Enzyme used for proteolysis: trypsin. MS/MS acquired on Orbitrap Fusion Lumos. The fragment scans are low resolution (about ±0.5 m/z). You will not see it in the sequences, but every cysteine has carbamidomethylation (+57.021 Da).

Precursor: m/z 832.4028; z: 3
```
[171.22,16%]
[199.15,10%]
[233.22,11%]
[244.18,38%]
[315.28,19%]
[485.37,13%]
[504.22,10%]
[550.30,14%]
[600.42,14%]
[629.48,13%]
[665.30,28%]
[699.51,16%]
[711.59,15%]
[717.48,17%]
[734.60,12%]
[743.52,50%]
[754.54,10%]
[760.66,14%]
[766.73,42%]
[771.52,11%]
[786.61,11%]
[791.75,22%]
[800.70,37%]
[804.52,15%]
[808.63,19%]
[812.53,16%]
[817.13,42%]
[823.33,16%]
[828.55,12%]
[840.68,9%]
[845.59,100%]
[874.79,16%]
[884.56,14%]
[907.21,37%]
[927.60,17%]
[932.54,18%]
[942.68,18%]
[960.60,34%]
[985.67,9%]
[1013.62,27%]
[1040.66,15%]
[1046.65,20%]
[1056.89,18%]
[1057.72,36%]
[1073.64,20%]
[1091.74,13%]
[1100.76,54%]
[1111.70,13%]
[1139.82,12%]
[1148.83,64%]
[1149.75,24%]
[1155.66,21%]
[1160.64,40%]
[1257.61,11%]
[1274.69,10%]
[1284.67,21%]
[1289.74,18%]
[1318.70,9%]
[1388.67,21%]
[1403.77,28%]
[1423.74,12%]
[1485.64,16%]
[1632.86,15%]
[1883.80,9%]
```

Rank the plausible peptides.
VVPSSYDDPNHEDLDIVDAVAPK 0.99

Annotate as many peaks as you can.
171.22 a(2)
199.15 b(2)
244.18 y(2)
315.28 y(3)
485.37 y(5)
600.42 y(6)
699.51 y(7)
711.59 y(13)(2+)
766.73 y(21)(3+)
812.53 y(8)
817.13 y(15)(2+)
874.79 y(16)(2+)
927.60 y(9)
960.60 b(9)
1013.62 y(18)(2+)
1040.66 y(10)
1056.89 y(19)(2+)
1100.76 y(20)(2+)
1148.83 y(21)(2+)
1155.66 y(11)
1284.67 y(12)
1403.77 y(13)-H2O
1632.86 y(15)

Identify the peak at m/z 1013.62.
m/z: 1013.62 | Ion: y(18)(2+) | Description: the last 18 residues (YDDPNHEDLDIVDAVAPK), charge 2+

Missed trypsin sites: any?
None.